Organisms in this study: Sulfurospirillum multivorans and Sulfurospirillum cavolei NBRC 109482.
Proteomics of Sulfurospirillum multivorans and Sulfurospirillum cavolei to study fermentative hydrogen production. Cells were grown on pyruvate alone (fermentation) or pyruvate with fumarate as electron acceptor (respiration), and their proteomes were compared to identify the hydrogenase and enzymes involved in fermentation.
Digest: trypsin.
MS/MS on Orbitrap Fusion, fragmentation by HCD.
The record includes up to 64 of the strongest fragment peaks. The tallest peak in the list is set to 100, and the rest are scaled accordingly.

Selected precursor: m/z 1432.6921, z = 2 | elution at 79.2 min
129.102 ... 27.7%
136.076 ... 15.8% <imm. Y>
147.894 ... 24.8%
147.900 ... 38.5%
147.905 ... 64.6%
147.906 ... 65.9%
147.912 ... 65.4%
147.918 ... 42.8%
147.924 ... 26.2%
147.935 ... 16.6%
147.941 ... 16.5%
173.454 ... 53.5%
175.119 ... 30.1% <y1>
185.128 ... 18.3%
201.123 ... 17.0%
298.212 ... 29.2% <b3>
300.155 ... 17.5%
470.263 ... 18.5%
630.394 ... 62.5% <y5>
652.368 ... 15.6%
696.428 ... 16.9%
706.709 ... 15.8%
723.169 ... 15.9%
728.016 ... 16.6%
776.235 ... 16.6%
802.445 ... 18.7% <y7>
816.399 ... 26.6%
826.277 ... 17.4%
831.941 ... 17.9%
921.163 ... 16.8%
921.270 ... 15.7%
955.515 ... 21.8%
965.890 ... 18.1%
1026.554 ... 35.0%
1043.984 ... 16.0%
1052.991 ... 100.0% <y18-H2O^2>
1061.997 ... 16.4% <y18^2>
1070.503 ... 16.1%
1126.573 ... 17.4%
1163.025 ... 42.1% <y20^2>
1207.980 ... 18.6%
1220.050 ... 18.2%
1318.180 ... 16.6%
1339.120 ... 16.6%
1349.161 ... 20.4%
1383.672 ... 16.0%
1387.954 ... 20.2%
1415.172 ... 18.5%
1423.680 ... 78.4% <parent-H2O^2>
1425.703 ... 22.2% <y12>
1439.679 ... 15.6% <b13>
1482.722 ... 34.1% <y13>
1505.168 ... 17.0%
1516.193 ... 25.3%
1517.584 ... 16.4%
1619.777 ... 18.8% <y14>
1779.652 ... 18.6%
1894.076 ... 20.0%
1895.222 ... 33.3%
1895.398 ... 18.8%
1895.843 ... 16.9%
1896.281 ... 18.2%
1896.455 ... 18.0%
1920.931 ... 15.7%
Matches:
1. ILALESDW(ox)SVDHGPYSEFGDLLTQR (prob. 40%)
Neutral mass: 2863.370 Da